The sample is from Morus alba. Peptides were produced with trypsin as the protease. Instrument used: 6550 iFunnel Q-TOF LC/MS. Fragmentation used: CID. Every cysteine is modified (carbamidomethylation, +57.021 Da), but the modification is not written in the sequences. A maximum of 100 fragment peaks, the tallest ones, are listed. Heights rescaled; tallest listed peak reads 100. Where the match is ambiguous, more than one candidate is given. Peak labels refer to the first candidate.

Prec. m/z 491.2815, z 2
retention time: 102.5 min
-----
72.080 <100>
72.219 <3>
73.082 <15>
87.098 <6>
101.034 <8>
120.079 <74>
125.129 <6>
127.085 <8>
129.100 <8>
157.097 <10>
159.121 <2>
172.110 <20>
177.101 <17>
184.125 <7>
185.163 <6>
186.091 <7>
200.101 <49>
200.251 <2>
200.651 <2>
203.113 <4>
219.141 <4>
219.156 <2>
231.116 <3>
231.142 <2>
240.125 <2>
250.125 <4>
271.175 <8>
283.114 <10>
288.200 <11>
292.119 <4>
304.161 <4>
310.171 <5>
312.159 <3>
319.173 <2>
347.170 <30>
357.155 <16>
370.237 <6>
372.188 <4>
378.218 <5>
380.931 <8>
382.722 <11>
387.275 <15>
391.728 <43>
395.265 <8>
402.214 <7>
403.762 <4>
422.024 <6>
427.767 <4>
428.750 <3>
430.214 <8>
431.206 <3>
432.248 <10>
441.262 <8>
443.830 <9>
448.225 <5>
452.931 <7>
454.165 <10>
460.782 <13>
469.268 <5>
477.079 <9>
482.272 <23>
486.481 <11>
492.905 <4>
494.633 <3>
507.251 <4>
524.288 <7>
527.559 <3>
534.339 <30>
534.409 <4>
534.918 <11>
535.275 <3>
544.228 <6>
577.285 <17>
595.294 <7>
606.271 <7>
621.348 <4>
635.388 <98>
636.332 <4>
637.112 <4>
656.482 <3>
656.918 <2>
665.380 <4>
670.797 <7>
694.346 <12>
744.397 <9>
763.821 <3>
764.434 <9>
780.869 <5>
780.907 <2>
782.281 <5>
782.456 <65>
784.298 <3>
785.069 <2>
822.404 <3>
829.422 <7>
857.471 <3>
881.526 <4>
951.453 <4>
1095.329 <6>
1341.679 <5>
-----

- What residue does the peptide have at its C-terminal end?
  Arginine, written R.

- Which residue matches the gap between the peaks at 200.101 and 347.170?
  It works out to 147.069, which fits phenylalanine (F) (residue mass 147.068).

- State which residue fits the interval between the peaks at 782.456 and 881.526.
  Gap 99.070: valine (V), residue mass 99.068.

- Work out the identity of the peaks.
  72.080 immonium V | 73.082 immonium V isotope | 101.034 b1 | 120.079 immonium F | 172.110 a2 | 200.101 b2 | 271.175 y2-NH3 | 288.200 y2 | 319.173 a3 | 347.170 b3 | 382.722 y6-H2O²⁺ | 387.275 y3 | 391.728 y6²⁺ | 430.214 b4-H2O | 441.262 y7²⁺ | 448.225 b4 | 482.272 precursor-H2O²⁺ | 534.339 y4 | 577.285 b5-H2O | 595.294 b5 | 635.388 y5 | 694.346 b6 | 764.434 y6-H2O | 782.456 y6 | 881.526 y7

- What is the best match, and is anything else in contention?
  (carb)-GVFTFVLR
Reliability: fairly high, 90%

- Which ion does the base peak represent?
  You are looking at immonium V at m/z 72.080, which corresponds to the immonium ion of valine.

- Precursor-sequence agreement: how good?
  The calculated m/z is 491.2795, so the error is +4.2 ppm.